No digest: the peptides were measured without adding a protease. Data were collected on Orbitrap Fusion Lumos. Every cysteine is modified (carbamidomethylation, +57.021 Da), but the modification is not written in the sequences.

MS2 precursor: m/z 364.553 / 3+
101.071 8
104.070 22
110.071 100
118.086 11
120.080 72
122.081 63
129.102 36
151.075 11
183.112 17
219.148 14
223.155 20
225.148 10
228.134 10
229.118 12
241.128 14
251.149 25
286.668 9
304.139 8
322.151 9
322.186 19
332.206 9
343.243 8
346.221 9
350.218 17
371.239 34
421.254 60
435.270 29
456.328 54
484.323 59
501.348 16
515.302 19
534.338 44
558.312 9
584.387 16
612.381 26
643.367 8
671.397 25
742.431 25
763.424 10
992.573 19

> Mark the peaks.
mz,ion
118.086,y1 +V
534.338,y4 +LFR
742.431,y6 +AH
251.149,b2 +HL
350.218,b3 +V
421.254,b4 +A
558.312,b5 +H
671.397,b6 +L
332.206,b3-18
223.155,a2
322.186,int(AHL)
110.071,imm. H
120.080,imm. F

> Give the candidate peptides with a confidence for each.
HLVAHLFRV (very high, 99%)

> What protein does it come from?
GEM-interacting protein (GMIP, Q9P107, Homo sapiens), residues 688 to 696.

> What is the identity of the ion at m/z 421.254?
The identity of the m/z 421.254 peak is b4: the first 4 residues (HLVA), charge 1+.